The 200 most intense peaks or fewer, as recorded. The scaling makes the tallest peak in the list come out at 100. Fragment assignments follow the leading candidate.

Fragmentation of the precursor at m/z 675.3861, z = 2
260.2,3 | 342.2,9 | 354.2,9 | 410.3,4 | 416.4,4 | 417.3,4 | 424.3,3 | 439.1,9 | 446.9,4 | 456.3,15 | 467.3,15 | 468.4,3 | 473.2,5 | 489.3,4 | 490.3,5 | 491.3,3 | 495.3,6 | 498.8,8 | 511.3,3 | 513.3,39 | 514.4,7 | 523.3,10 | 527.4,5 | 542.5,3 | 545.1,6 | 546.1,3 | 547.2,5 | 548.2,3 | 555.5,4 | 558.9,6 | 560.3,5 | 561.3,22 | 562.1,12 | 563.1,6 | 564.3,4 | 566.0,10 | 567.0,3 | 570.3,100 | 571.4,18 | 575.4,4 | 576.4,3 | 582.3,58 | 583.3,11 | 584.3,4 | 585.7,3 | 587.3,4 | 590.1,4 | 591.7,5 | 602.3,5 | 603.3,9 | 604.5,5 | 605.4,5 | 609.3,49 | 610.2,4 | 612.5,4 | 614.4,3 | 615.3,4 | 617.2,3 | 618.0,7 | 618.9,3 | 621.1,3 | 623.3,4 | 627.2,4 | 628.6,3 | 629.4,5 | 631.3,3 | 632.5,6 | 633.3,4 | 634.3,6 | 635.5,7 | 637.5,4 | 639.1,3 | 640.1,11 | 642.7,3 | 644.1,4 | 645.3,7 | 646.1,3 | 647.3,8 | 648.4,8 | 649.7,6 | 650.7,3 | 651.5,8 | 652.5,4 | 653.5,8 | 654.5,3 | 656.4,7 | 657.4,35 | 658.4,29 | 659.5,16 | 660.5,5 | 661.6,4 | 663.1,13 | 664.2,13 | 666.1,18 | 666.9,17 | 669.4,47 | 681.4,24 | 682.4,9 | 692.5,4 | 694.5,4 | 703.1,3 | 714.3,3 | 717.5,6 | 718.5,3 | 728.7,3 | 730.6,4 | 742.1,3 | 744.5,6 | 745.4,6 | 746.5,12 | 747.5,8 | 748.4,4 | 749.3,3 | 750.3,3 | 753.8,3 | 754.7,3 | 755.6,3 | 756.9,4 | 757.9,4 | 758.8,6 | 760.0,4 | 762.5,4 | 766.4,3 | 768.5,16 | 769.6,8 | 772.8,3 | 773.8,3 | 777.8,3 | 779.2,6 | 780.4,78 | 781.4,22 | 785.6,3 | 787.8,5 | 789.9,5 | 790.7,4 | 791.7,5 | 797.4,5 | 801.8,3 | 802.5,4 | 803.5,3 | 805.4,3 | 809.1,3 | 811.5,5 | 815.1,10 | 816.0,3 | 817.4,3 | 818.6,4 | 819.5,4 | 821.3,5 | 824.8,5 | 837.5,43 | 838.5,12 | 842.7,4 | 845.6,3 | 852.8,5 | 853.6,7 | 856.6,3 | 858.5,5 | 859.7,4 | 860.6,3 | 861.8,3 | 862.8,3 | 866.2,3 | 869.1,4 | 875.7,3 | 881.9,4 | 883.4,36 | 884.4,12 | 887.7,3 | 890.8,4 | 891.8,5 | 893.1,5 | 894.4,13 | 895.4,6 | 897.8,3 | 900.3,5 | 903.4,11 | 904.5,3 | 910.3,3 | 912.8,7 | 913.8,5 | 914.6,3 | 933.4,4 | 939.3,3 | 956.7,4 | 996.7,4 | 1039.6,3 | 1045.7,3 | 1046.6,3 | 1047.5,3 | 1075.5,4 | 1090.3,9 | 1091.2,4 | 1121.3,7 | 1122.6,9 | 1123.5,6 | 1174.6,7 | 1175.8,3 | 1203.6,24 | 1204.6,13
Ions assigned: y2 at 260.2; y3-NH3 at 342.2; b3 at 354.2; y4 at 456.3; b4 at 467.3; b4 13C at 468.4; y5 at 513.3; y5 13C at 514.4; y6 at 570.3; y6 13C at 571.4; b5 at 582.3; b5 13C at 583.3; y7 at 669.4; b6 at 681.4; b6 13C at 682.4; y8 at 768.5; y8 13C at 769.6; b7 at 780.4; b7 13C at 781.4; b8 at 837.5; b8 13C at 838.5; y9 at 883.4; y9 13C at 884.4; b9 at 894.4; b9 13C at 895.4; b12 at 1203.6; b12 13C at 1204.6
Sequences that fit:
1. (pyro)-QEIIDVVGGPVLK: 99%
Modifications: cyclisation to pyroglutamate on the N-terminus
Elemental formula: C62H104N14O19
Theoretical neutral mass: 1348.7602 Da
Mass error: -1.9 ppm
Intensity explained: 40%
Cleavages seen: 9 of 12
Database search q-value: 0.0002
Order taken from the database: Q1-I3, P10-V11

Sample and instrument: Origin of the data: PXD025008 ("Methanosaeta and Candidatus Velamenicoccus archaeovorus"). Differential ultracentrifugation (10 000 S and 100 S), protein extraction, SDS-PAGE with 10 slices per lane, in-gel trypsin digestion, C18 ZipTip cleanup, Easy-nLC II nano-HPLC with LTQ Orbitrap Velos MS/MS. Experimental condition: run type: fraction series; organism: Methanosaeta and Candidatus Velamenicoccus archaeovorus (enrichment culture); material: cells; medium: methanogenic medium with limonene as carbon source; extract: 10 000 S pellet (10kS cells); fraction: gel slice 02. Digestion of the proteins employed trypsin. Run on LTQ Orbitrap Velos, fragmented with CID. Low-resolution MS/MS; allow 0.5 m/z on fragment masses.